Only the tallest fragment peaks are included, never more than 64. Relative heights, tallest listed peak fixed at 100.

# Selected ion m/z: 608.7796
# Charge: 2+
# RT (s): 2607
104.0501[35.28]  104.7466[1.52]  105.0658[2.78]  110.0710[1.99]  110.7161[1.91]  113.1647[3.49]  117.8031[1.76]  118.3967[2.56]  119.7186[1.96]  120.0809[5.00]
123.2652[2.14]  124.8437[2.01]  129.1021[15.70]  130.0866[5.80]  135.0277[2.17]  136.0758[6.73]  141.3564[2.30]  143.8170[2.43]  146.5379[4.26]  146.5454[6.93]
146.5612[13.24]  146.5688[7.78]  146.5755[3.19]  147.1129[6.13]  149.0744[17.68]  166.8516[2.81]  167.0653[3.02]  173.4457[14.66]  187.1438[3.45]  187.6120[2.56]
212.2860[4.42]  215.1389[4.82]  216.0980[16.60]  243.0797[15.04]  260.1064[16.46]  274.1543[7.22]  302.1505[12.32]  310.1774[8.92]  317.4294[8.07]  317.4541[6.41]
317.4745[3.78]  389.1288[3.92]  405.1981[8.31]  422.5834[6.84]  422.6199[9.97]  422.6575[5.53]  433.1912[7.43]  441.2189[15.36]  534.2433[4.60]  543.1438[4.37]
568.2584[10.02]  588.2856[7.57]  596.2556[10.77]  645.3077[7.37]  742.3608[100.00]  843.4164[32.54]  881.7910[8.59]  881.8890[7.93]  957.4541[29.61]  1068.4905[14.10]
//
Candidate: MQNTPGFMYK
Confidence: 0.99
Modified residues: none
Elemental formula: C54H81N13O15S2
Monoisotopic mass: 1215.5417 Da
Intensity explained: 57%
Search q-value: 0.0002
Protein: ATP-dependent RNA helicase DDX18 (DDX18, Q9NVP1)
Residues: 316-325
Organism: Homo sapiens
Observed mass: 1215.545 Da
Labelled peaks:
m/z 120.08: immonium F
m/z 129.10: y1-H2O
m/z 130.09: y1-NH3
m/z 136.08: immonium Y
m/z 147.11: y1
m/z 216.10: NT internal
m/z 243.08: b2-NH3
m/z 260.11: b2
m/z 302.15: PGF internal
m/z 310.18: y2
m/z 433.19: PGFM internal
m/z 441.22: y3
m/z 588.29: y4
m/z 596.26: PGFMY internal
m/z 645.31: y5
m/z 742.36: y6
m/z 843.42: y7
m/z 957.45: y8
m/z 1068.49: y9-NH3

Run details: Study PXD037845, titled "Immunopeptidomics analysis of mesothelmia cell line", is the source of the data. In terms of species, the sample is from Homo sapiens. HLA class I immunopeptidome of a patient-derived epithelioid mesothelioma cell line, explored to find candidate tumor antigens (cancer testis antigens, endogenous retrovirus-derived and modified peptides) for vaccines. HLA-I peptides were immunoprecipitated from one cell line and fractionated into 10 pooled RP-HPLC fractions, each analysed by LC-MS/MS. A protease was not used on the sample before the peptides were measured. Tandem mass spectra were obtained on Orbitrap Fusion.